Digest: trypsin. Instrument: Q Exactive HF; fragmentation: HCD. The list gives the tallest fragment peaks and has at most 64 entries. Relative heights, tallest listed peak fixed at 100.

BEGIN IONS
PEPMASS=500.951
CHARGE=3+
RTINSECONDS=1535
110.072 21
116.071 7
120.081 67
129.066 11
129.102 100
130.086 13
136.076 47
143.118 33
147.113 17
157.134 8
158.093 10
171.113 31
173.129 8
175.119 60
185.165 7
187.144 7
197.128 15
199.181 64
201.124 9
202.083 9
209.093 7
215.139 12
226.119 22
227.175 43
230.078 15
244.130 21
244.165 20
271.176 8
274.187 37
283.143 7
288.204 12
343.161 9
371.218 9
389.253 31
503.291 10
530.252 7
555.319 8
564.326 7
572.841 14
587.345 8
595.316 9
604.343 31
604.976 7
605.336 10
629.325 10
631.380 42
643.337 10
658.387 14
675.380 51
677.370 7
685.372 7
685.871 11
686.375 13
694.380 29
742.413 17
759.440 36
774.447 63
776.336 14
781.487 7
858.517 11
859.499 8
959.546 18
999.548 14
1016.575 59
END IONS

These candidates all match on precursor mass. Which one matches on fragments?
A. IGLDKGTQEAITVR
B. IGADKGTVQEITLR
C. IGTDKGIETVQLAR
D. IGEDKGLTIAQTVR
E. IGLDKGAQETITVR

The answer is IGADKGTVQEITLR, option B. Matched fragment ions of the b and y series: 4 for A, 13 for B, 3 for C, 5 for D and 4 for E.

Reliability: 99%
Peaks accounted for: a2 = 143.118 | y1-NH3 = 158.093 | b2 = 171.113 | y1 = 175.119 | y2-NH3 = 271.176 | y2 = 288.204 | y6-H2O^2+ = 371.218 | y3 = 389.253 | y10-NH3^2+ = 564.326 | y10^2+ = 572.841 | y5 = 631.380 | b7 = 643.337 | y13-H2O^2+ = 685.372 | y13-NH3^2+ = 685.871 | y13-NH3^2+ iso1 = 686.375 | y13^2+ = 694.380 | b8 = 742.413 | y6 = 759.440 | y7 = 858.517 | y8 = 959.546 | y9-NH3 = 999.548 | y9 = 1016.575